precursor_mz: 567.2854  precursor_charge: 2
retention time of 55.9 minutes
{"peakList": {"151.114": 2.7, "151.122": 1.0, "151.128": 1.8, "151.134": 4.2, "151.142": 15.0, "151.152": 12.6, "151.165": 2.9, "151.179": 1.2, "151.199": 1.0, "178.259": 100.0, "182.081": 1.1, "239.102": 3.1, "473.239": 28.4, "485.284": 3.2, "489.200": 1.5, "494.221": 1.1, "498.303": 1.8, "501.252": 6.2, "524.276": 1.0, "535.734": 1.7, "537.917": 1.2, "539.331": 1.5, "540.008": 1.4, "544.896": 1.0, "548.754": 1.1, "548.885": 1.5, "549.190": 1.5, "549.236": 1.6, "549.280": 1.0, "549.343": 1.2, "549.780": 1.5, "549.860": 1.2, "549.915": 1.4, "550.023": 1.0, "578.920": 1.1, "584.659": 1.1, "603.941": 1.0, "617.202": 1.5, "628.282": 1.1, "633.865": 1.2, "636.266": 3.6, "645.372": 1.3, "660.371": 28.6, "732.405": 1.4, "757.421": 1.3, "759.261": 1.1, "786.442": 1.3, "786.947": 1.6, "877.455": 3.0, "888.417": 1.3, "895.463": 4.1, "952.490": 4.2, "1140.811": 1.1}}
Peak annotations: 952.49: b8, 895.46: b7, 636.27: y5, 239.10: y2, 877.46: b7-H2O, 498.30: b4, 489.20: y4, 732.41: b6, 645.37: b5, 182.08: y1
Best hit: ERVLFSYGY, highly likely
PTMs: none
Mass error: +0.8 ppm
Explained intensity: 9%
Bond coverage: 5 of 8
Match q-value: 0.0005
Protein: Progesterone-induced-blocking factor 1 (PIBF1, Q8WXW3)
Taxon: Homo sapiens
Observed mass: 1132.556 Da

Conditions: Sample organism: Homo sapiens. Conditions of this sample: material: brain tumor tissue; clinical group: medulloblastoma; extract: HLA class I immunoprecipitation (W6/32). Protease digestion: not performed. Which instrument and fragmentation? Orbitrap Fusion Lumos and CID.